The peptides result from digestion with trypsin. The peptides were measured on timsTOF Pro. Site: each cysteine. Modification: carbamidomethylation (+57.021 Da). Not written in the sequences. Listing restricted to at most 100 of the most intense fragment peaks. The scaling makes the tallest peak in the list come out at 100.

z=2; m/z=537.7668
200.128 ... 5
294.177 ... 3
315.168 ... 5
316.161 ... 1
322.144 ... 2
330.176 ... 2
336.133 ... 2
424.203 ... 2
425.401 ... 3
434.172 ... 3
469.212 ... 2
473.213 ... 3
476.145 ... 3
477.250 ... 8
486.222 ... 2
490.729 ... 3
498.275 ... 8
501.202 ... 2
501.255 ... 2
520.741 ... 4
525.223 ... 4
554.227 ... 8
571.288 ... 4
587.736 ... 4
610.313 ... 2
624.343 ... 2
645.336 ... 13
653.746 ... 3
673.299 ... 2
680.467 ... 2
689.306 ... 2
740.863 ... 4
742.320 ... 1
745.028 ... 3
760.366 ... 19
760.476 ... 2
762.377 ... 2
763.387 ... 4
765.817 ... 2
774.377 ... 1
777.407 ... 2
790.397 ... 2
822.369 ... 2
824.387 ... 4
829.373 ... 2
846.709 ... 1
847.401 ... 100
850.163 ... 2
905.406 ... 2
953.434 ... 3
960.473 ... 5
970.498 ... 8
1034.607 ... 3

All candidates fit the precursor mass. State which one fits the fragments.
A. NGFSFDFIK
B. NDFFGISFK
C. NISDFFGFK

C fits best.

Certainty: secure, 99%
Annotated peaks: 294.18 is y2+, 498.28 is y4+, 645.34 is y5+, 760.37 is y6+, 847.40 is y7+, 424.20 is y7++, 960.47 is y8+, 315.17 is b3+, 829.37 is y7-H2O+